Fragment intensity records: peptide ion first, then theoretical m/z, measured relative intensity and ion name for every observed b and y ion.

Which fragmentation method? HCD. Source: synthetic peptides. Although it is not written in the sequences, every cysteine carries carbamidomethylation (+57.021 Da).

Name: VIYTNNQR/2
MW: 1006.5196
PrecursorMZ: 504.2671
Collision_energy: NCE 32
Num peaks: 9
175.119 3 y(1)
213.160 22 b(2)
303.178 2 y(2)
398.191 4 y(6)²⁺
417.220 3 y(3)
531.263 14 y(4)
632.311 31 y(5)
795.374 100 y(6)
908.458 6 y(7)

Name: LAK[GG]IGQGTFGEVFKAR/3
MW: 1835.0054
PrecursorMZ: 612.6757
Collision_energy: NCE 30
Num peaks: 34
175.119 6 y(1)
185.128 16 b(2)
246.156 8 y(2)
261.163 4 y(4)²⁺
310.698 4 y(5)²⁺
374.251 9 y(3)
375.219 2 y(6)²⁺
403.730 11 y(7)²⁺
427.266 60 b(3)
442.253 2 b(8)²⁺
477.264 16 y(8)²⁺
521.319 31 y(4)
527.788 7 y(9)²⁺
540.350 18 b(4)
556.298 21 y(10)²⁺
597.372 2 b(5)
608.820 2 b(11)²⁺
620.388 18 y(5)
648.838 100 y(12)²⁺
705.380 81 y(13)²⁺
725.430 4 b(6)
749.430 11 y(6)
782.452 3 b(7)
806.452 47 y(7)
826.449 40 y(14)²⁺
861.968 17 y(15)²⁺
883.500 4 b(8)
953.520 26 y(8)
1030.568 1 b(9)
1054.568 4 y(9)
1111.589 11 y(10)
1216.632 1 b(11)
1296.670 5 y(12)
1409.754 1 y(13)

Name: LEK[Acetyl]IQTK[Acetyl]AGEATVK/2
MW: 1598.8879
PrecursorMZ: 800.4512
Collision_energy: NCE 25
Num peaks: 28
147.113 8 y(1)
243.134 6 b(2)
246.181 6 y(2)
347.229 9 y(3)
413.239 100 b(3)
418.266 11 y(4)
526.324 34 b(4)
537.793 4 y(10)²⁺
547.309 4 y(5)
594.335 2 y(11)²⁺
604.330 28 y(6)
654.382 13 b(5)
675.367 36 y(7)
679.388 52 y(12)²⁺
743.909 7 y(13)²⁺
755.430 8 b(6)
845.473 25 y(8)
925.535 8 b(7)
946.520 50 y(9)
996.572 7 b(8)
1053.594 2 b(9)
1074.579 81 y(10)
1182.636 4 b(10)
1187.663 47 y(11)
1253.674 3 b(11)
1354.721 2 b(12)
1357.769 8 y(12)
1453.790 1 b(13)

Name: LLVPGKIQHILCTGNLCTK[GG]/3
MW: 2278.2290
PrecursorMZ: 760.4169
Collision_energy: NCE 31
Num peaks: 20
227.175 100 b(2)
261.156 27 y(1)
326.244 11 b(3)
362.203 31 y(2)
493.811 7 b(9)²⁺
522.234 15 y(3)
550.353 2 b(10)²⁺
635.318 5 y(4)
749.361 4 y(5)
806.383 6 y(6)
822.966 6 b(15)²⁺
879.508 2 b(16)²⁺
900.466 2 y(14)²⁺
907.430 6 y(7)
928.977 5 y(15)²⁺
977.503 66 y(16)²⁺
986.615 3 b(9)
1027.038 7 y(17)²⁺
1067.461 8 y(8)
1180.545 10 y(9)

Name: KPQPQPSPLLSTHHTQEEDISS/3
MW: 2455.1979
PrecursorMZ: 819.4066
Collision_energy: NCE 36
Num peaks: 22
106.050 26 y(1)
193.082 100 y(2)
226.155 33 b(2)
290.166 7 b(5)²⁺
338.692 6 b(6)²⁺
354.214 68 b(3)
382.208 26 b(7)²⁺
430.735 19 b(8)²⁺
487.277 6 b(9)²⁺
579.325 57 b(5)
706.388 7 b(13)²⁺
763.410 38 b(7)
774.918 19 b(14)²⁺
825.442 20 b(15)²⁺
889.471 19 b(16)²⁺
953.992 16 b(17)²⁺
973.547 26 b(9)
1018.513 14 b(18)²⁺
1076.027 94 b(19)²⁺
1086.631 9 b(10)
1132.569 10 b(20)²⁺
1274.710 7 b(12)

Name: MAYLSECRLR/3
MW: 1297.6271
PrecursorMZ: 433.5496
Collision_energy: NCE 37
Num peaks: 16
175.119 72 y(1)
203.085 27 b(2)
222.656 1 y(3)²⁺
288.203 18 y(2)
302.671 59 y(4)²⁺
366.148 6 b(3)
367.192 6 y(5)²⁺
410.708 45 y(6)²⁺
444.304 4 y(3)
467.250 78 y(7)²⁺
548.782 100 y(8)²⁺
584.301 98 y(9)²⁺
604.335 7 y(4)
733.377 4 y(5)
820.409 18 y(6)
933.493 7 y(7)

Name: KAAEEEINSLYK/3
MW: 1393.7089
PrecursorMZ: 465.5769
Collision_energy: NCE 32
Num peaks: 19
147.113 23 y(1)
200.139 5 b(2)
271.176 13 b(3)
310.176 68 y(2)
312.671 1 y(5)²⁺
369.213 1 y(6)²⁺
400.219 23 b(4)
423.260 17 y(3)
486.735 2 b(9)²⁺
510.292 42 y(4)
529.262 44 b(5)
543.277 2 b(10)²⁺
624.335 100 y(5)
658.304 90 b(6)
737.419 28 y(6)
771.388 12 b(7)
866.462 5 y(7)
885.431 2 b(8)
972.463 2 b(9)

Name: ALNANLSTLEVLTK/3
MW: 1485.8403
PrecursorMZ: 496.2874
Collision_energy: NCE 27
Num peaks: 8
185.128 100 b(2)
484.251 62 b(5)
589.356 69 y(5)
597.336 54 b(6)
702.440 69 y(6)
803.487 62 y(7)
890.519 46 y(8)
1003.603 46 y(9)

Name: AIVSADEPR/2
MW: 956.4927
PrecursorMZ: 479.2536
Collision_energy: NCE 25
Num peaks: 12
185.128 61 b(2)
272.172 10 y(2)
284.197 14 b(3)
337.659 2 y(6)²⁺
371.229 3 b(4)
387.193 27 y(7)²⁺
401.214 5 y(3)
443.735 1 y(8)²⁺
516.241 14 y(4)
587.278 25 y(5)
674.310 97 y(6)
773.379 100 y(7)